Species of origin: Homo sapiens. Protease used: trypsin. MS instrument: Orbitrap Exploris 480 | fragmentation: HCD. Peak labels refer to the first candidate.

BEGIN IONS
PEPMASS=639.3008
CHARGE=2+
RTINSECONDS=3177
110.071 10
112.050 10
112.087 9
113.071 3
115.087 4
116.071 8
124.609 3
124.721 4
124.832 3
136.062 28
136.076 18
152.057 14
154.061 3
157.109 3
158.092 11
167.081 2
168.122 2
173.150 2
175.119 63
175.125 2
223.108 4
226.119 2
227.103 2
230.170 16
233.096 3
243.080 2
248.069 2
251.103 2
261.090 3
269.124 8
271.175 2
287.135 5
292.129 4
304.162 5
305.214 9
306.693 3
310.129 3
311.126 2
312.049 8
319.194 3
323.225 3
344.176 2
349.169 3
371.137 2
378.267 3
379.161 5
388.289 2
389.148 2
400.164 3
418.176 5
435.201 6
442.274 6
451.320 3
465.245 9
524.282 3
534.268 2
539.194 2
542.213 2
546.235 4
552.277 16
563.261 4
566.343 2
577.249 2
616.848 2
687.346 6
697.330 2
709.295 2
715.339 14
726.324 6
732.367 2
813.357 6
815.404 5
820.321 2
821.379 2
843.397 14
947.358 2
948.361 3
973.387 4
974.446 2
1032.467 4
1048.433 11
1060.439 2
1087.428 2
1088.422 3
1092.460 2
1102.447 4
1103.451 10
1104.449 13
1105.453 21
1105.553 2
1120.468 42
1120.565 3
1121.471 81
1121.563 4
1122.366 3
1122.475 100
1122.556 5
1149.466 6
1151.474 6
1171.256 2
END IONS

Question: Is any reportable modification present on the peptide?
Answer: Yes, the peptide bears a TMTpro tag on the N-terminus and carbamidomethylation on C1.

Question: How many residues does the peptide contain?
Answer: The peptide is 7 residues long.

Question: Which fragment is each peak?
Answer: y1 +R (175.12); y2 +E (304.16); y3 +M (435.20); y4 +Q (563.26); y5 +Y (726.32); y6 +S (813.36); b1 +[TMTpro]-C[Carbamidomethyl] (465.25); b2 +S (552.28); b3 +Y (715.34); b4 +Q (843.40); b5 +M (974.45); y1-H2O (157.11); y1-NH3 (158.09); y2-NH3 (287.14); y3-NH3 (418.18); y4-NH3 (546.24); y5-NH3 (709.30); b2-H2O (534.27); b3-H2O (697.33); a2 (524.28); a3 (687.35); a4 (815.40); internal QME-H2O (371.14); internal SYQ (379.16); internal QME (389.15); Imm-R-NH3 (112.09); Imm-Y (136.08); cleaved tag (305.21)

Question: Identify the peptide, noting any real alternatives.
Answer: [TMTpro]-C[Carbamidomethyl]SYQMER
How sure: near certain, 99%